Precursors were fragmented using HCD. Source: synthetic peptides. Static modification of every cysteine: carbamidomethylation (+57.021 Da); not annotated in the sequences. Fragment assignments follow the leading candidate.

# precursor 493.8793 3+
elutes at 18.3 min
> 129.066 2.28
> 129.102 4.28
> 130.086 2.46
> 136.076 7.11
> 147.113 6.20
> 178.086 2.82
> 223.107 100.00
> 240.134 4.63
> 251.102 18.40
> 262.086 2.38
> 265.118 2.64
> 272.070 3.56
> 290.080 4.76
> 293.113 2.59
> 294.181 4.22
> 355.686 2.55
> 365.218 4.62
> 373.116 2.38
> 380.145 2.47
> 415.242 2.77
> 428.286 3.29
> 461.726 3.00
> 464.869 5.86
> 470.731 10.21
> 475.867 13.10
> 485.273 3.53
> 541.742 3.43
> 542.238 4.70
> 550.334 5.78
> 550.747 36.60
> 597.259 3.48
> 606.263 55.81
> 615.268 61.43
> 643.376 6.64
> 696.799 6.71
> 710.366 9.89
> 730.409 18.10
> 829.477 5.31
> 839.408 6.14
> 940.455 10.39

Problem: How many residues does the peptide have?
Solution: Residue count: 12.

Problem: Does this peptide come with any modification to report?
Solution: No, none.

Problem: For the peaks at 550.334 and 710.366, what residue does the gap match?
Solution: The observed gap, 160.032, agrees with the residue mass of cysteine (C) with carbamidomethylation, 160.031.

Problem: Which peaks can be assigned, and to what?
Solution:
  147.113 y(1)
  294.181 y(2)
  365.218 y(3)
  550.334 y(5)
  710.366 y(6)
  355.686 y(6)++
  839.408 y(7)
  940.455 y(8)
  470.731 y(8)++
  550.747 y(9)++
  615.268 y(10)++
  696.799 y(11)++
  464.869 y(11)+++
  251.102 b(2)
  380.145 b(3)
  129.102 y(1)-H2O
  130.086 y(1)-NH3
  461.726 y(8)-H2O++
  541.742 y(9)-H2O++
  542.238 y(9)-NH3++
  606.263 y(10)-H2O++
  223.107 a(2)
  262.086 CT internal
  265.118 YE-CO internal
  272.070 EC-H2O internal
  290.080 EC internal
  293.113 YE internal
  136.076 immonium Y

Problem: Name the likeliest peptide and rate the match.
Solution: SYECTECGKAFK
Reliability: confident, 99%